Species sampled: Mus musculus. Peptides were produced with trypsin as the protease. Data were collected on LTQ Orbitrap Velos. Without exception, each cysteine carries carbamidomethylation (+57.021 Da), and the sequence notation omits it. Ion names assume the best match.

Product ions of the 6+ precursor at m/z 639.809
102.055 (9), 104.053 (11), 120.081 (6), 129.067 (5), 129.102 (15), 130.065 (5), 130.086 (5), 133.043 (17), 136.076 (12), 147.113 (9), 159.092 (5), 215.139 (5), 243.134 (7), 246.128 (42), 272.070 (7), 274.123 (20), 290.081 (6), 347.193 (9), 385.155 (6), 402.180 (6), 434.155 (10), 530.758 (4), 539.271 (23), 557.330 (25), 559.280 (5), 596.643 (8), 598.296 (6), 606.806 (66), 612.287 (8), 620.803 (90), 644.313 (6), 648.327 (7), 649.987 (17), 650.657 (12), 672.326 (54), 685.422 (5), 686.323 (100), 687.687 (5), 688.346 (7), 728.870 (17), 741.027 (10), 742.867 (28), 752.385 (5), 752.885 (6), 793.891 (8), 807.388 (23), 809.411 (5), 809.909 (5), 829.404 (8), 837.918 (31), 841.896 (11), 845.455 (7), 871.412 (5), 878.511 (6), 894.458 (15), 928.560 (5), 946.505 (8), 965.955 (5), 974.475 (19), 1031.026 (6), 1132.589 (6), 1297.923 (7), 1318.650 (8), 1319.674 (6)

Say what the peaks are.
imm. E 102.055, imm. M 104.053, y1-H2O 129.102, y1-NH3 130.086, imm. C(cam) 133.043, imm. Y 136.076, y1 147.113, imm. W 159.092, internal LE-CO 215.139, internal LE 243.134, internal CL-CO 246.128, internal EC-H2O 272.070, internal CL 274.123, internal EC 290.081, y3 347.193, internal CLC 434.155, b9-NH3^2 530.758, b9^2 539.271, y5 557.330, y16^3 596.643, b10-NH3^2 612.287, b10^2 620.803, y17^3 649.987, y6 685.422, b11^2 686.323, y18^3 687.687, y19^3 741.027, b12^2 742.867, y13^2 752.385, y13^2 iso1 752.885, b13^2 807.388, y14^2 809.411, y14^2 iso1 809.909, y15-NH3^2 829.404, y15^2 837.918, y7 845.455, y16^2 894.458, y8 946.505, y17-NH3^2 965.955, y17^2 974.475, y18^2 1031.026, y9 1132.589, y11 1318.650

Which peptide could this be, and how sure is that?
WRRPHETGGYMLECLCLGNGKGEWTCKPIAEK 99%

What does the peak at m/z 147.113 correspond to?
The ion y1 gives the peak at m/z 147.113; it corresponds to the last residue (K), charge 1+.

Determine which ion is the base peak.
The peak at m/z 686.323 is assigned to b11^2, which represents the first 11 residues (WRRPHETGGYM), charge 2+.